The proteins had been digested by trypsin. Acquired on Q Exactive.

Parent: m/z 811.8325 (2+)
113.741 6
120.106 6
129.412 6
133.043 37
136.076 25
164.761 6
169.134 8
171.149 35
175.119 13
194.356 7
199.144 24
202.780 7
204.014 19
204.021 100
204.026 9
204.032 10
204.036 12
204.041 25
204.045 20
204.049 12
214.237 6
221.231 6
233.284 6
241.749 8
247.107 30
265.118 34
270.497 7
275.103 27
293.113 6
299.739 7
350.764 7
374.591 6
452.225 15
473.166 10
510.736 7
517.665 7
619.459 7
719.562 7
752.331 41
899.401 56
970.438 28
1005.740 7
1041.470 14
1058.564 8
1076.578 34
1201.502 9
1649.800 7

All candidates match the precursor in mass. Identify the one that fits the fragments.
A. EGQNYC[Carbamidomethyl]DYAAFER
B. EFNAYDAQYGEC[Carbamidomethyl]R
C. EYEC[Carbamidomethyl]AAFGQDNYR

EYEC[Carbamidomethyl]AAFGQDNYR, candidate C. The b and y ions that match come to 1 for A, 1 for B and 8 for C.

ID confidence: secure
Assigned peaks:
175.119,y1
452.225,y3
752.331,y6
899.401,y7
970.438,y8
1041.470,y9
1201.502,y10
293.113,b2
275.103,b2-18
265.118,a2
133.043,imm. C(cam)
136.076,imm. Y